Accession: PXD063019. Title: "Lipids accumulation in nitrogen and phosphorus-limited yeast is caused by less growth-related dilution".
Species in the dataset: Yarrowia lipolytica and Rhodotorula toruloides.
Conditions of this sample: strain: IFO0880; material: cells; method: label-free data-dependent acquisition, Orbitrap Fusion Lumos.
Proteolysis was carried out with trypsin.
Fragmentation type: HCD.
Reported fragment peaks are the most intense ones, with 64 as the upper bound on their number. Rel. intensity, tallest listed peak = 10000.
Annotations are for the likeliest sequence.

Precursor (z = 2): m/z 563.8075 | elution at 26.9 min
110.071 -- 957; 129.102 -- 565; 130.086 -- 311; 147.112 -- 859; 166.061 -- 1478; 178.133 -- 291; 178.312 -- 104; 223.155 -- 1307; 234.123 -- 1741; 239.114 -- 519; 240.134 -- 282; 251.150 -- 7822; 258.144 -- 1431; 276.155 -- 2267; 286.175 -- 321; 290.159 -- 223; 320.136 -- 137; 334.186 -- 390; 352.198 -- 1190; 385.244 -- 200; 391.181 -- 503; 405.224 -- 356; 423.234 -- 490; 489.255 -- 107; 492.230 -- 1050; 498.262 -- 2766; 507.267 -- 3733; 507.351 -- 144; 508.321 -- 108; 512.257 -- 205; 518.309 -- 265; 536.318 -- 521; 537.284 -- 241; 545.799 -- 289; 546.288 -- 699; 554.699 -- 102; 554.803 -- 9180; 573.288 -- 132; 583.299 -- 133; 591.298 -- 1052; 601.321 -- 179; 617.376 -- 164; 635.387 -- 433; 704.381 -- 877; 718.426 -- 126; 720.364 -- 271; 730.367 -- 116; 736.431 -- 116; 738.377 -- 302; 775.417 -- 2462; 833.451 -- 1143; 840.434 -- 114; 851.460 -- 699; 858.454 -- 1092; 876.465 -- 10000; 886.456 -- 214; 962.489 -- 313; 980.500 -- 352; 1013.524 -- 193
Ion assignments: imm H 110.071, y1-H2O 129.102, y1-NH3 130.086, y1 147.112, a2 223.155, int HT 239.114, b2 251.150, y2-H2O 258.144, y2 276.155, int TAI 286.175, b3-H2O 334.186, b3 352.198, int TAIV 385.244, y3 391.181, b4-H2O 405.224, b4 423.234, y4 492.230, y9-H2O(2+) 498.262, y9(2+) 507.267, a5 508.321, b5-H2O 518.309, b5 536.318, prec-H2O(2+) 554.803, y5-H2O 573.288, y5 591.298, b6-H2O 617.376, b6 635.387, y6 704.381, b7-H2O 718.426, b7 736.431, y7 775.417, b8-H2O 833.451, b8 851.460, y8-H2O 858.454, y8 876.465, b9-H2O 962.489, b9 980.500, y9 1013.524
Sequences that fit:
1. LHTAIVTDEK, 99%
Intensity explained: 88%; Backbone bonds with an ion: 9 of 9; Residues the ladder does not order: none